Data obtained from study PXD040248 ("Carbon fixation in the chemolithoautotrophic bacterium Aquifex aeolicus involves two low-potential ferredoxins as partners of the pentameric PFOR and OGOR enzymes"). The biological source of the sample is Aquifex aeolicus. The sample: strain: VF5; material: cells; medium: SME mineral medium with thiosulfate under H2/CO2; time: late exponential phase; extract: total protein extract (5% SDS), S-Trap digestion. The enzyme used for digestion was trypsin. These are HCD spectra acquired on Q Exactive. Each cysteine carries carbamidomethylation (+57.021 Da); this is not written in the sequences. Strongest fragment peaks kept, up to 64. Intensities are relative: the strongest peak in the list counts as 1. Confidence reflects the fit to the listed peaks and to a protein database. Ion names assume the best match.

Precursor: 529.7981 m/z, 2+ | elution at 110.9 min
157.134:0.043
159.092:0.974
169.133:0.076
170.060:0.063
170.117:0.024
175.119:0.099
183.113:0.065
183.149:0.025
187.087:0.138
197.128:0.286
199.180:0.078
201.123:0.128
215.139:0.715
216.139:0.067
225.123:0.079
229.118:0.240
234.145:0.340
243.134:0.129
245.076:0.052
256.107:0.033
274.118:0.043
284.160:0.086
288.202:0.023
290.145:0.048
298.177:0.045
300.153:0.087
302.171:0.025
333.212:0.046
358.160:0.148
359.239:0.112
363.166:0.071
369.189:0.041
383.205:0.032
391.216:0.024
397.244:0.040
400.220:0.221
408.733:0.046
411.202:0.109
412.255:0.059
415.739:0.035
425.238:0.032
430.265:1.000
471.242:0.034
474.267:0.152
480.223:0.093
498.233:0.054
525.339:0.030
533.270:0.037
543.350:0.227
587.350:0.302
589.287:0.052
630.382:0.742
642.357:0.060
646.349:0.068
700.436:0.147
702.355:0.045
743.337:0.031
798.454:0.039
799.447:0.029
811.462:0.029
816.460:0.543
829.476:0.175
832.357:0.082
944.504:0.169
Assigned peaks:
- y(2), 234.145
- y(3), 333.212
- y(4), 430.265
- y(5), 543.350
- y(6), 630.382
- y(7), 816.460
- y(7)(2+), 408.733
- b(2), 243.134
- y(4)-18, 412.255
- y(5)-18, 525.339
- y(7)-18, 798.454
- y(7)-17(2+), 400.220
- b(2)-18, 225.123
- b(3)-18, 411.202
- b(4)-18, 498.233
- a(2), 215.139
- internal PV-28, 169.133
- internal SL-18, 183.113
- internal PV, 197.128
- internal SL, 201.123
- internal WS-18, 256.107
- internal WS, 274.118
- internal PVS, 284.160
- internal SLP, 298.177
- internal SLPV, 397.244
- immonium W, 159.092
Peptide call: ELWSLPVSK [0.99]
PTMs: none | Mass error: +0.8 ppm | Explained intensity: 67% | Bond coverage: 6 of 8 | Source protein: Lipopolysaccharide assembly protein A domain-containing protein (aq_1558, O67508) | Position in protein: 220-228 | Species: Aquifex aeolicus | Order taken from the database: E1-L2, S8-K9